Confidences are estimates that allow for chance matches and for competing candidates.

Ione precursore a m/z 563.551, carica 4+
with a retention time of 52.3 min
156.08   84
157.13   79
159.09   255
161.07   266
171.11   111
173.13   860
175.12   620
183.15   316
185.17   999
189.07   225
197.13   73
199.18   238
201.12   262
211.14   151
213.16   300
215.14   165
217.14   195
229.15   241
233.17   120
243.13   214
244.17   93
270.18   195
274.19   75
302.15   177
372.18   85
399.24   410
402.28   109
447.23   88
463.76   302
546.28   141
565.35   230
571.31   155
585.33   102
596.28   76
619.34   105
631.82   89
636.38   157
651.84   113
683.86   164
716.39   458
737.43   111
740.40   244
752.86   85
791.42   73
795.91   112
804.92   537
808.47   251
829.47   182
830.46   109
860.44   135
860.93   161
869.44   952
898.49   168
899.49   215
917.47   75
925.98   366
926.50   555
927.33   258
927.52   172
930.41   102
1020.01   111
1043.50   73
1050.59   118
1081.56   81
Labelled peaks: y1 at 175.12, y3 at 402.28, y4 at 565.35, y5 at 636.38, y6 at 737.43, y7 at 808.47, y10 at 1081.56, y11²⁺ at 619.34, y12²⁺ at 683.86, y13²⁺ at 740.40, y14²⁺ at 804.92, y15²⁺ at 869.44, y16²⁺ at 925.98, y18²⁺ at 1020.01, b2 at 213.16, b3 at 270.18, y14-H2O²⁺ at 795.91, y15-H2O²⁺ at 860.44, y15-NH3²⁺ at 860.93, y16-NH3²⁺ at 917.47, a2 at 185.17, internal GM-CO at 161.07, internal LG at 171.11, internal GM at 189.07, internal IE-CO at 215.14, internal IE at 243.13, internal LGM at 302.15, internal IEE at 372.18
Best hit: VLGMIEEIERTGDATAYVKR
Confidence in the match: high
Chemical formula: C97H163N27O32S | Theoretical neutral mass: 2250.1678 Da | Cleavages seen: 15 of 19 | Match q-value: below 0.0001 | From protein: citrate synthase (unknown stereospecificity) (OGH68_15845, A0ABY6I728) | Position in protein: 213-232 | Protein's organism: Streptomyces peucetius | Neutral mass: 2250.175 Da | Stretches of unproven order: V1-L2, T11-D13, V18-K19

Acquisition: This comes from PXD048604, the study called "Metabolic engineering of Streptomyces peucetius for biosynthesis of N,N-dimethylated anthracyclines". Sample from Streptomyces peucetius subsp. caesius. The industrial Streptomyces peucetius strain G001 was engineered with aclarubicin and rhodomycin pathway genes and a dnrS deletion to produce N,N-dimethylated anthracyclines. Label-free quantitative proteomics of the engineered strain MAG304, grown in E1 medium and harvested after 2, 3 or 4 days, was used to check whether the P450 DoxA is abundant enough. The proteins had been digested by trypsin. Fragmentation by HCD; spectra measured on Q Exactive HF.